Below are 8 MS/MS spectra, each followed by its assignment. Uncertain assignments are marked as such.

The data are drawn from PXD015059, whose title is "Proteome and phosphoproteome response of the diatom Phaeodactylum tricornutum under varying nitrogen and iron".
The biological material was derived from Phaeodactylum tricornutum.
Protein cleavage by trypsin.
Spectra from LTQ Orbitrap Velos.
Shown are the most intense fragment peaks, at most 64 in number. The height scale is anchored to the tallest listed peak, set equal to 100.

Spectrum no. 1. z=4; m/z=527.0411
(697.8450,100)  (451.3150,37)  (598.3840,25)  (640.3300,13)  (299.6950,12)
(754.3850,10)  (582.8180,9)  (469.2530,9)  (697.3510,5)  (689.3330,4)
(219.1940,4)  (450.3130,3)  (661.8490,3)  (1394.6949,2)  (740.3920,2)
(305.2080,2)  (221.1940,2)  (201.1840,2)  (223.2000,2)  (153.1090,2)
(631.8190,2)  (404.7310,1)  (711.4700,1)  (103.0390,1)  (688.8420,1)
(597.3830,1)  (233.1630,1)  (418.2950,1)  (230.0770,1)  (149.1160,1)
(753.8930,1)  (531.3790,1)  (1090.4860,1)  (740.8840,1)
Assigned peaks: 230.0770 (internal-NN(deam)), 299.6950 (y2++), 404.7310 (b4++), 451.3150 (y1), 469.2530 (b5++), 582.8180 (b7++), 598.3840 (y2), 631.8190 (b8-NH3++), 640.3300 (b8++), 688.8420 (b9-H2O++), 689.3330 (b9-NH3++), 697.8450 (b9++), 711.4700 (y3), 754.3850 (b10++), 1394.6949 (b9)
Match: (itraq8)-ARFEELNN(deam)DLFK(itraq8)
Reliability: 0.95
Other contenders: none
PTMs: an iTRAQ 8-plex tag on the N-terminus, deamidation on N8 and an iTRAQ 8-plex tag on K12 | Calculated monoisotopic mass: 2104.1414 Da | Bond coverage: 7 of 11 | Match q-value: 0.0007 | Protein: BiP (Q41074)

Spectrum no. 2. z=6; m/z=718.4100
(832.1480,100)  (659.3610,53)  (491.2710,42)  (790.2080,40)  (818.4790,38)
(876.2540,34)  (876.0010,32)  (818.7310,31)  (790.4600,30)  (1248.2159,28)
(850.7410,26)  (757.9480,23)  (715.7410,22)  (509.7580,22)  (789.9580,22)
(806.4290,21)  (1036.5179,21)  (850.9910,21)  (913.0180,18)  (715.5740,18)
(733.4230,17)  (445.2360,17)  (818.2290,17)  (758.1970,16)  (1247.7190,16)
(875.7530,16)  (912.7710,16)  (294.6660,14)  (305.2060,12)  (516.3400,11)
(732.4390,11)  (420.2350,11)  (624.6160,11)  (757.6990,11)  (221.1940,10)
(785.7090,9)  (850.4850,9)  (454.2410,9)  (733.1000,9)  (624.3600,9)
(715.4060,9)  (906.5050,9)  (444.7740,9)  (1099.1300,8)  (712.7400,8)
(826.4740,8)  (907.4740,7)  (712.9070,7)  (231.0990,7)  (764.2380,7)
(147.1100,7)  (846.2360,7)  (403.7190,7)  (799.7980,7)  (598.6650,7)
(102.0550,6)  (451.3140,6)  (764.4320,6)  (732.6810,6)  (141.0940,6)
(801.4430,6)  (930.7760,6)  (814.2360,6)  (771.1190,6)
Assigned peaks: 102.0550 (immonium E), 420.2350 (b1), 491.2710 (b2), 659.3610 (b4), 715.4060 (precursor-H2O^6), 715.5740 (precursor-NH3^6), 715.7410 (precursor-NH3^6 iso1), 733.1000 (y16+++), 799.7980 (y18+++), 806.4290 (b5), 832.1480 (y19+++), 906.5050 (b11++), 907.4740 (b6), 1036.5179 (b7), 1099.1300 (y16++), 1247.7190 (y19++), 1248.2159 (y19++ iso1)
Match: (itraq8)-DAPAFTELETK(itraq8)PSIFETGIK(itraq8)VVDLLAP(ox)YRR
Reliability: 0.15
Other contenders: (itraq8)-DAPAFTELETK(itraq8)P(ox)SIFETGIK(itraq8)VVDLLAPYRR (0.10)

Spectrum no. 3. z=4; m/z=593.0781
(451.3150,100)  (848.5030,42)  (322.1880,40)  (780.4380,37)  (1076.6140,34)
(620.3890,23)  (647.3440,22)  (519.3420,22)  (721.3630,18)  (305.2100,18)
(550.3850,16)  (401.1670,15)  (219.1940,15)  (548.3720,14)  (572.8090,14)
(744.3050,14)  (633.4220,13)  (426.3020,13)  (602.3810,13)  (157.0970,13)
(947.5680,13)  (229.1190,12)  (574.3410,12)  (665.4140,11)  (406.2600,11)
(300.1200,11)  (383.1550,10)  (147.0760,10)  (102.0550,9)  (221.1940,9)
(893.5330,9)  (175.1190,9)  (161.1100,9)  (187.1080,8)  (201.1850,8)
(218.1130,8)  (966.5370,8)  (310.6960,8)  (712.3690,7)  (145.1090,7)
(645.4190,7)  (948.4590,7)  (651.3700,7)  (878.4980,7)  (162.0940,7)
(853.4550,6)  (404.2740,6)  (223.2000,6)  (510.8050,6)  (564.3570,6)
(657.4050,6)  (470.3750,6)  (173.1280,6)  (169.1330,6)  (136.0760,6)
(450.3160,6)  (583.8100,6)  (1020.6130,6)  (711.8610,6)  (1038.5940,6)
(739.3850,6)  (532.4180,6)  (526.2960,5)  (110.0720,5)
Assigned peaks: 102.0550 (immonium E), 229.1190 (internal-LD), 300.1200 (internal-PSD), 305.2100 (cleaved tag), 401.1670 (internal-PSDT), 406.2600 (b1), 451.3150 (y1), 519.3420 (b2), 550.3850 (y2), 602.3810 (b3-H2O), 620.3890 (b3), 647.3440 (y9++), 665.4140 (y3), 711.8610 (y10++), 712.3690 (y10++ iso1), 780.4380 (y4), 848.5030 (b5), 893.5330 (y5), 947.5680 (b6), 1076.6140 (b7)
Match: (itraq8)-TITLDVEPSDTIDN(deam)VK(itraq8)
Reliability: 0.99
Other contenders: none
PTMs: an iTRAQ 8-plex tag on the N-terminus, deamidation on N14 and an iTRAQ 8-plex tag on K16 | Calculated monoisotopic mass: 2368.2835 Da | Bond coverage: 11 of 15 | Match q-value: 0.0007

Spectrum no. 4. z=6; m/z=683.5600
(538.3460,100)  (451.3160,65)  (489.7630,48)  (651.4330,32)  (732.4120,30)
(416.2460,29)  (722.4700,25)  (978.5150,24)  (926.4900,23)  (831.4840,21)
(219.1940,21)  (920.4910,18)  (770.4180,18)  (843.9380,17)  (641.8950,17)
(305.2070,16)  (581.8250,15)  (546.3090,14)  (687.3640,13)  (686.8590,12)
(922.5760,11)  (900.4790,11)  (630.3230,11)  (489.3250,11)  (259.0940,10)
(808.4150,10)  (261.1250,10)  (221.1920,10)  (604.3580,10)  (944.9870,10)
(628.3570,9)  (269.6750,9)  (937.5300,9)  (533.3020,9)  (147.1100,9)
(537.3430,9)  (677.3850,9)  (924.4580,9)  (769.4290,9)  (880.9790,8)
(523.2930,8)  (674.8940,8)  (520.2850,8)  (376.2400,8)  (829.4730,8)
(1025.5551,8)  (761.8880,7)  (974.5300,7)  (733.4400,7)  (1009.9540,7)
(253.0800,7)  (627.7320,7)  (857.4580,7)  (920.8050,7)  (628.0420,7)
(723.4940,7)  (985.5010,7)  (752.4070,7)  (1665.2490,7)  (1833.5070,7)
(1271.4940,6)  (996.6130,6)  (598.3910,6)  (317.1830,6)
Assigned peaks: 269.6750 (y2++), 376.2400 (b1), 451.3160 (y1), 489.3250 (b2), 538.3460 (y2), 604.3580 (b3), 651.4330 (y3), 722.4700 (y4), 732.4120 (b4), 829.4730 (internal-PNK(itraq8)AN), 831.4840 (b5), 922.5760 (y6), 978.5150 (b6)
Match: (itraq8)-AIDQVM(ox)LATDGSPNK(itraq8)ANLGANAILGISLAISK(itraq8) via the M+1 peak
Reliability: 0.55
Other contenders: (itraq8)-AIDQVM(ox)LATDGSPNK(itraq8)AN(deam)LGANAILGISLAISK(itraq8) (0.10); (itraq8)-AIDQVM(ox)LATDGSPNK(itraq8)ANLGAN(deam)AILGISLAISK(itraq8) (0.10); (itraq8)-AIDQVM(ox)LATDGSPN(deam)K(itraq8)ANLGANAILGISLAISK(itraq8) (0.10)

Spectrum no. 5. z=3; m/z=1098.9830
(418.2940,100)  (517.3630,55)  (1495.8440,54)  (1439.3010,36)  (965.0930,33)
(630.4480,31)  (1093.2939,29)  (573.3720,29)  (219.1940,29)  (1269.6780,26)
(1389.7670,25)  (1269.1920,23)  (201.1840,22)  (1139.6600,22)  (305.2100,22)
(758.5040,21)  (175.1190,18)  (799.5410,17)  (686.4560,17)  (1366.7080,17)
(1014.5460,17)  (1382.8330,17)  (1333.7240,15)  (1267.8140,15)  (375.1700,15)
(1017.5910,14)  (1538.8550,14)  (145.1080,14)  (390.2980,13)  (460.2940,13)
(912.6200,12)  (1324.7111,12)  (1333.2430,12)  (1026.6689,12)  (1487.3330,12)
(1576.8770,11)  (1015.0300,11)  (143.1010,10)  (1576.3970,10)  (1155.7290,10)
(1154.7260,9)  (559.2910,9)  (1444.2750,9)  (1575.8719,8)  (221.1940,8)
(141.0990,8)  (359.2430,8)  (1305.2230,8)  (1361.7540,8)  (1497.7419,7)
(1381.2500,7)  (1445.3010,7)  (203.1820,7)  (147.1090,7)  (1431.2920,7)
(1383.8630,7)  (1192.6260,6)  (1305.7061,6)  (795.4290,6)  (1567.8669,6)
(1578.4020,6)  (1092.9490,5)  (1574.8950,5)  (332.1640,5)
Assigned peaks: 175.1190 (y1), 305.2100 (cleaved tag), 359.2430 (y3), 390.2980 (a1), 418.2940 (b1), 460.2940 (y4), 517.3630 (b2), 573.3720 (y5), 630.4480 (b3), 686.4560 (y6), 758.5040 (b4), 799.5410 (y7), 912.6200 (y8), 965.0930 (y14++), 1014.5460 (b13++), 1017.5910 (b7), 1026.6689 (y9), 1092.9490 (precursor-H2O+++), 1093.2939 (precursor-NH3+++), 1139.6600 (y17++), 1154.7260 (y10), 1155.7290 (y10 iso1), 1267.8140 (y11), 1269.1920 (y20++), 1305.2230 (b18++), 1324.7111 (y21-NH3++), 1333.2430 (y21++), 1361.7540 (b19++), 1366.7080 (b10), 1381.2500 (y22-NH3++), 1382.8330 (y12), 1389.7670 (y22++), 1439.3010 (y23++), 1495.8440 (b22-NH3++)
Match: (itraq8)-IVLQGSDFSDNK(itraq8)N(deam)LQNLLILTAIR
Reliability: 0.90
Other contenders: none
PTMs: an iTRAQ 8-plex tag on the N-terminus, an iTRAQ 8-plex tag on K12 and deamidation on N13 | Calculated monoisotopic mass: 3293.8809 Da | Bond coverage: 17 of 23 | Protein: Clathrin heavy chain (CHC, B7G4Y3)

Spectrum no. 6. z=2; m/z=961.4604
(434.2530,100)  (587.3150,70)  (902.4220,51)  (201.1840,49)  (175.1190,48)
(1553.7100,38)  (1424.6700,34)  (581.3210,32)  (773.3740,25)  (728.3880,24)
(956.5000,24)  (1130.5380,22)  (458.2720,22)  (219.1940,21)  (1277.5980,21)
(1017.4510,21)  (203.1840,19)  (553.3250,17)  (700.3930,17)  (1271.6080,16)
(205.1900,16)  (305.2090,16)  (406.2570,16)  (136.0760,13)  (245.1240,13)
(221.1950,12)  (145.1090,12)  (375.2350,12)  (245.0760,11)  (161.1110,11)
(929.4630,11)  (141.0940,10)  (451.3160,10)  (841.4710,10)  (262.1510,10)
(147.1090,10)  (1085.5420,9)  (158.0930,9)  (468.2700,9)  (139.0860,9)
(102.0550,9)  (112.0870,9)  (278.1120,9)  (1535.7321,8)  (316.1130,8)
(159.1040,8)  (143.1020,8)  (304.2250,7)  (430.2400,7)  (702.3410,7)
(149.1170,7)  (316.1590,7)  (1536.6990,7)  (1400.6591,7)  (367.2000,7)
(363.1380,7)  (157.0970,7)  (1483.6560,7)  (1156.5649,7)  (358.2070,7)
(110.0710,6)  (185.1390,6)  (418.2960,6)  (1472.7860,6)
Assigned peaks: 102.0550 (immonium E), 112.0870 (immonium R-NH3), 158.0930 (y1-NH3), 175.1190 (y1), 245.1240 (y2-NH3), 262.1510 (y2), 305.2090 (cleaved tag), 316.1130 (internal-DEA), 358.2070 (y3-NH3), 375.2350 (y3), 406.2570 (a1), 434.2530 (b1), 458.2720 (y4-CH4SO), 553.3250 (a2), 581.3210 (b2), 587.3150 (y5-CH4SO), 700.3930 (a3), 702.3410 (y6-CH4SO), 728.3880 (b3), 773.3740 (y7-CH4SO), 841.4710 (b4), 902.4220 (y8-CH4SO), 929.4630 (precursor-CH4SO++), 956.5000 (b5), 1017.4510 (y9-CH4SO), 1085.5420 (b6), 1156.5649 (b7), 1271.6080 (b8), 1277.5980 (y11-CH4SO), 1400.6591 (b9), 1424.6700 (y12-CH4SO)
Match: (itraq8)-Q(deam)FFLDEADEM(ox)LSR
Reliability: 0.99
Other contenders: none
PTMs: an iTRAQ 8-plex tag on the N-terminus, deamidation on Q1 and oxidation on M10 | Calculated monoisotopic mass: 1920.9082 Da | Bond coverage: 12 of 12 | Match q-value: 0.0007 | Protein: RNA helicase (PTTT1_LOCUS44432, A0A8J9X627)

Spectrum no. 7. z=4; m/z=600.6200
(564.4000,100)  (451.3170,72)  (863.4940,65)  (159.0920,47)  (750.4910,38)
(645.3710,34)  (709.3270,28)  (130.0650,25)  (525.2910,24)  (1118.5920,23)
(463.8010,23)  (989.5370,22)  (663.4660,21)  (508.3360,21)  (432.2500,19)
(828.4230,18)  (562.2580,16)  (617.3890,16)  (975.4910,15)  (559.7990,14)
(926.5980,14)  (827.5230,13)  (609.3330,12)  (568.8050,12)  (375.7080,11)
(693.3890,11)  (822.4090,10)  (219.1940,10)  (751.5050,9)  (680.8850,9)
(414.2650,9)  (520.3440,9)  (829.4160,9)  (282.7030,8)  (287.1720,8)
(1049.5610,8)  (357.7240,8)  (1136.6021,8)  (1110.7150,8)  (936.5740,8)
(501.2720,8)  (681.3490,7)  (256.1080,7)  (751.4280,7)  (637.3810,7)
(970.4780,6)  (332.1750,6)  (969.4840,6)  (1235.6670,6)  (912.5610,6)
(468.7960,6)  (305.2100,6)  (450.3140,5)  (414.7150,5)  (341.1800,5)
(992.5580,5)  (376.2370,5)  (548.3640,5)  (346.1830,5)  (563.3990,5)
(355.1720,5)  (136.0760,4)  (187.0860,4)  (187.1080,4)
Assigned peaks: 305.2100 (cleaved tag), 451.3170 (y1), 508.3360 (y2), 617.3890 (b4), 637.3810 (y3), 645.3710 (y10++), 680.8850 (y11++), 827.5230 (b6), 926.5980 (b7), 992.5580 (y7), 1110.7150 (b9)
Match: (itraq8)-AGLAPLVLAPSLGGQLQ(deam)GK(itraq8)
Reliability: 0.95
Other contenders: (itraq8)-AGLAPLVLAPSLGGQ(deam)LQGK(itraq8) (0.05)
PTMs: an iTRAQ 8-plex tag on the N-terminus, deamidation on Q17 and an iTRAQ 8-plex tag on K19 | Calculated monoisotopic mass: 2398.4409 Da | Bond coverage: 9 of 18 | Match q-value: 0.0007 | Protein: Thioredoxin domain-containing protein (PHATRDRAFT_56519, B7G445)

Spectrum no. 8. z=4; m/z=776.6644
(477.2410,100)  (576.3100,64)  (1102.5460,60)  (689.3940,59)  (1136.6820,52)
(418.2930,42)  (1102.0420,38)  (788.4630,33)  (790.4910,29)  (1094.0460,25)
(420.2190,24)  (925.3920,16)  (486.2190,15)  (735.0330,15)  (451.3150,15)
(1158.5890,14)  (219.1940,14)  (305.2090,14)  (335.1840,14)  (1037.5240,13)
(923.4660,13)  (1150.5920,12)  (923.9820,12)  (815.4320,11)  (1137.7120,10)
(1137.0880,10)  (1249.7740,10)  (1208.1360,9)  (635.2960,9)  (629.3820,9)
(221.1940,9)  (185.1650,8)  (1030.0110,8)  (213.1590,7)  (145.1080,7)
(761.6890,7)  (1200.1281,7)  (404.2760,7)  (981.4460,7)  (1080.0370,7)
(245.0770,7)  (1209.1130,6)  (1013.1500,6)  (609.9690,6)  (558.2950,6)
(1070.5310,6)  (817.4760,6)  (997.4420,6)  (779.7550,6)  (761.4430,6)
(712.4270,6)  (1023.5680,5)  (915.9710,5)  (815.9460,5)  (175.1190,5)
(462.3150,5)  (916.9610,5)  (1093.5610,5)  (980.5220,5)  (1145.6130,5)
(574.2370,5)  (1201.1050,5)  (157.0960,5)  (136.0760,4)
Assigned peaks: 157.0960 (internal-VG), 175.1190 (y1), 185.1650 (internal-IV-CO), 213.1590 (internal-IV), 245.0770 (internal-ED), 305.2090 (cleaved tag), 404.2760 (b1), 420.2190 (y4), 477.2410 (y5), 558.2950 (y6-H2O), 576.3100 (y6), 689.3940 (y7), 788.4630 (y8), 815.4320 (b9++), 923.4660 (b11++), 997.4420 (b6), 1037.5240 (b13++), 1102.0420 (b14++), 1102.5460 (b14++ iso1), 1145.6130 (y11), 1158.5890 (b15++), 1208.1360 (b16++)
Match: (itraq8)-VM(diox)EDADLSK(itraq8)SEIDEIVLVGGSTR
Reliability: 0.85
Other contenders: none
PTMs: an iTRAQ 8-plex tag on the N-terminus, dioxidation on M2 and an iTRAQ 8-plex tag on K9 | Calculated monoisotopic mass: 3102.6216 Da | Bond coverage: 13 of 22 | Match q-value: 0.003 | Protein: BiP (Q41074)